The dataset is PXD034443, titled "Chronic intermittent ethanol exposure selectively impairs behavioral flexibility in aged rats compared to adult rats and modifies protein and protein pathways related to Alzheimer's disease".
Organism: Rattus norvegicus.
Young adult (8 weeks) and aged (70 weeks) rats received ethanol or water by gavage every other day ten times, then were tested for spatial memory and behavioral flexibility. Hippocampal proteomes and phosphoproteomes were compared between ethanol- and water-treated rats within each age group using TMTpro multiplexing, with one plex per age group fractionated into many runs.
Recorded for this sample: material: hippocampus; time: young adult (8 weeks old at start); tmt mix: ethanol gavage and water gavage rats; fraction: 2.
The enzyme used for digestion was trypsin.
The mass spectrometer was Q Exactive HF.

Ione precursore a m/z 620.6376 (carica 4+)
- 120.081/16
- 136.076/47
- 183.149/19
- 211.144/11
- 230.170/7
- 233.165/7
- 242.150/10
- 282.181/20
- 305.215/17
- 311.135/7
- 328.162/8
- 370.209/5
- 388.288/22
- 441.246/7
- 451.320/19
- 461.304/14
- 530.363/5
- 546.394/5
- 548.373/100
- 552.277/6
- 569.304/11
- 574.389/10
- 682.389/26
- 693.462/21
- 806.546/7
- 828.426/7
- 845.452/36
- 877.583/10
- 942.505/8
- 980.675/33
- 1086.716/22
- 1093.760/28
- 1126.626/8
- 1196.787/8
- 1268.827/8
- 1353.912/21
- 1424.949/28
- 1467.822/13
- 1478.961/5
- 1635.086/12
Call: LQQAQLYPIAIFIK[TMTpro]PK[TMTpro] (99%)
Molecular formula: C107[13C]14H197N23[15N]4O27; Theoretical neutral mass: 2478.5223 Da; Matched intensity: 80%; Organism: Rattus norvegicus; Observed mass: 2478.521 Da; Residues whose order the peaks leave open: L1-Q2, I11-F12
Peak identities: 451.320: y1 | 548.373: y2 | 980.675: y3 | 1093.760: y4 | 1353.912: y6 | 1424.949: y7 | 1635.086: y9 | 242.150: b2 | 370.209: b3 | 441.246: b4 | 569.304: b5 | 682.389: b6 | 845.452: b7 | 942.505: b8 | 1126.626: b10 | 530.363: y2-H2O | 552.277: b5-NH3 | 828.426: b7-NH3 | 183.149: internal-PI-CO | 211.144: internal-PI | 282.181: internal-PIA | 328.162: internal-QQA | 546.394: internal-IK[TMTpro] | 693.462: internal-FIK[TMTpro] | 806.546: internal-IFIK[TMTpro] | 120.081: imm F | 136.076: imm Y | 305.215: whole tag